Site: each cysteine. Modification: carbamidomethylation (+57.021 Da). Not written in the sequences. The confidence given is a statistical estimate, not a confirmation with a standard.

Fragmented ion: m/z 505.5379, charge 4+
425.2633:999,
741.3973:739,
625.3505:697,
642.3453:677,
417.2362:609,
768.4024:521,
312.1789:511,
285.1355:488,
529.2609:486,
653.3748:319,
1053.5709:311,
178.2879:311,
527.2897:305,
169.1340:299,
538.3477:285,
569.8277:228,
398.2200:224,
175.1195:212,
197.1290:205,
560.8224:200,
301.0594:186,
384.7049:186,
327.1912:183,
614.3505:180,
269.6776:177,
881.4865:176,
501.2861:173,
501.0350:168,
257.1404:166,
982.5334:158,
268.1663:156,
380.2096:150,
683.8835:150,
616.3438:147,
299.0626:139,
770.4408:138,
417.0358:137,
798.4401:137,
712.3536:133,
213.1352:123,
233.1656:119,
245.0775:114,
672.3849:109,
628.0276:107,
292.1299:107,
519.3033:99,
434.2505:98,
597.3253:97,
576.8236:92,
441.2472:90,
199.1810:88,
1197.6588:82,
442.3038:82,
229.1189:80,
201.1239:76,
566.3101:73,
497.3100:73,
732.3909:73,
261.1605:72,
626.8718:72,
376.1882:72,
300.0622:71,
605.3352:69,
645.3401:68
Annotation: y1 (175.12) | y2 (312.18) | y3 (425.26) | y3++ (213.14) | y4 (538.35) | y4++ (269.68) | y5 (653.37) | y5++ (327.19) | y6 (768.40) | y6++ (384.70) | y7 (881.49) | y7++ (441.25) | y8 (982.53) | y9 (1053.57) | y9++ (527.29) | y10++ (576.82) | y11++ (625.35) | y11+++ (417.24) | y16+++ (628.03) | b2 (285.14) | b3 (398.22) | b4 (529.26) | b5 (642.35) | b6 (770.44) | b7++ (434.25) | b9++ (519.30) | b10++ (569.83) | b12++ (683.88) | b13++ (741.40) | y6-NH3++ (376.19) | y11-H2O++ (616.34) | b3-H2O (380.21) | b10-H2O++ (560.82) | b13-H2O++ (732.39) | a2 (257.14) | a5 (614.35) | precursor-H2O++++ (501.04) | precursor-NH3++++ (501.29) | int. PV-CO (169.13) | int. PV (197.13) | int. LD-CO (201.12) | int. LD (229.12) | int. FL-CO (233.17) | int. FL (261.16) | int. PVA (268.17) | int. PVATLD (597.33)
What it could be:
1. HFLMIKPVATLDDILHR	confident
Bond coverage: 16 of 16 | Neutral mass: 2018.122 Da | Residues whose order the peaks leave open: none

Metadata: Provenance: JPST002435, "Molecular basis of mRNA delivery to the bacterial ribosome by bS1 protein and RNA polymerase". Source species: Escherichia coli. Experimental condition: fraction: peptide SEC fraction 9. The digestion used trypsin. Mass spectrometer Orbitrap Fusion Lumos, fragmentation HCD.